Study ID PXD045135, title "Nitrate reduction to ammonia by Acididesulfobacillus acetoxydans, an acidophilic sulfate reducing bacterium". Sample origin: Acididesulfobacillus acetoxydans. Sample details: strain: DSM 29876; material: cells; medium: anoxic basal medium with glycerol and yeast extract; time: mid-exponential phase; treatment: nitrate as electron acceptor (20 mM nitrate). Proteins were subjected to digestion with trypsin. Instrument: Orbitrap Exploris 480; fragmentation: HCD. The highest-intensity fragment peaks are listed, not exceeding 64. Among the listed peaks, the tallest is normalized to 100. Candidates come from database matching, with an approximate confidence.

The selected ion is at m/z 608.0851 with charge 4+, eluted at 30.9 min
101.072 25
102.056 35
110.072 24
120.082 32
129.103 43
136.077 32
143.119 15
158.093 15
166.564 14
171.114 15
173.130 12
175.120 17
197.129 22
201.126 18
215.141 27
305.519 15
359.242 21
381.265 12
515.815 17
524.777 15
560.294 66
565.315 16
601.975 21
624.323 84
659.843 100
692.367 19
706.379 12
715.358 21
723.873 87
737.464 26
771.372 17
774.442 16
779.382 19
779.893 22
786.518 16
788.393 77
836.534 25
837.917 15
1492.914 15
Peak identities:
101.07	imm Q
102.06	a1
143.12	internal GL-CO
158.09	y1-NH3
171.11	internal GL
173.13	internal TV-CO
175.12	y1
201.13	internal TV
215.14	a2
359.24	y3
524.78	y8²⁺
560.29	y9²⁺
624.32	y10²⁺
659.84	y11²⁺
715.36	y12-NH3²⁺
723.87	y12²⁺
737.46	b7-H2O
779.38	y13-H2O²⁺
788.39	y13²⁺
836.53	b8-H2O
Candidate: EILKGLTVEQAQAMTRWDLAR
Est. probability: 90%
Modified residues: none
Calculated monoisotopic mass: 2428.2897 Da
Mass error: +8.9 ppm
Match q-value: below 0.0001
Source protein: Peptidase M29 aminopeptidase II (DEACI_1959, A0A8S0W925)
Order not shown by the fragments: E1-V8, M14-D18, L19-A20